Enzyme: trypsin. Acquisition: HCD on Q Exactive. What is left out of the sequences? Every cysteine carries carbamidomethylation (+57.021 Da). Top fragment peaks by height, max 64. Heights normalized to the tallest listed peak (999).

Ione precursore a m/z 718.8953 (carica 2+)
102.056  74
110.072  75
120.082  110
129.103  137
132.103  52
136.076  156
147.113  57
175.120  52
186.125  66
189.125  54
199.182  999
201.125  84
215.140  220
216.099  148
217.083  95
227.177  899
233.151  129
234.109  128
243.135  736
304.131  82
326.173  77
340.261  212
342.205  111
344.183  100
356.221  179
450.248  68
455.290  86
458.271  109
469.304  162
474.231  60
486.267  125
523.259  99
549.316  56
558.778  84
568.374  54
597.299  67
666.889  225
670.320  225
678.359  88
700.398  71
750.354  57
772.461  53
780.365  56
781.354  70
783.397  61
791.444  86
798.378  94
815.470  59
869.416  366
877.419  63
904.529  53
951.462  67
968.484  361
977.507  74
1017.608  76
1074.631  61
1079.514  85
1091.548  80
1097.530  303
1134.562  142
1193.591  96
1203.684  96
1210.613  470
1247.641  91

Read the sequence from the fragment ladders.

A neutral mass of 1435.776 Da follows from the precursor at m/z 718.8953 with charge 2+.

y ladder, starting at 19.018 for water plus a proton, read from the C-terminus:
y2 234.109: +215.091 = a gap (could be N + T, or Q + S, in either order)
y? 670.320: +436.211 = an unread stretch
y? 798.378: +128.058 = Q
y? 869.416: +71.038 = A
y? 968.484: +99.068 = V
y? 1097.530: +129.046 = E
y? 1210.613: +113.083 = L/I
From: last y ion; to: whole peptide (MH+); difference: 226.17 = maybe L/I + L/I

b ladder as read from the N-terminus, with a proton (1.007) as the base:
b2 227.177: +226.170 = maybe L/I + L/I
b3 340.261: +113.084 = L/I
b4 469.304: +129.043 = E
b5 568.374: +99.070 = V
b? 904.529: +336.155 = an unread stretch
b? 1017.608: +113.079 = L/I
b? 1074.631: +57.023 = G
b? 1203.684: +129.053 = E
What is left from the last b ion to MH+ less water: 215.09 = a gap (could be N + T, or Q + S, in either order)

Between the cleavages of b 904.529 and y 670.320, by the precursor mass: 137.06 = H

Result: [226.170]LEVAQHLGE[215.091], incomplete where a mass is shown. L is written for L/I.

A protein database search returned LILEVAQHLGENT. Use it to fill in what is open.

Gap 226.170 -> LI (226.168)
Gap 215.091 -> NT (215.091)
The whole peptide comes to 1435.767 Da, against 1435.776 measured.

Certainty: very high
Peak labels:
y1-H2O: 102.06
imm(H): 110.07
a2: 199.18
int(LE-CO): 215.14
y2-H2O: 216.10
y2-NH3: 217.08
b2: 227.18
y2: 234.11
int(LE): 243.14
b3: 340.26
int(LEV): 342.21
int(ILE): 356.22
int(AQHL): 450.25
int(ILEV): 455.29
b4: 469.30
b5: 568.37
y11-NH3(2+): 597.30
y6: 670.32
y7-H2O: 780.37
y7-NH3: 781.35
y7: 798.38
y8: 869.42
b8: 904.53
y9-NH3: 951.46
y9: 968.48
b9: 1017.61
b10: 1074.63
y10-H2O: 1079.51
y10: 1097.53
y11-NH3: 1193.59
b11: 1203.68
y11: 1210.61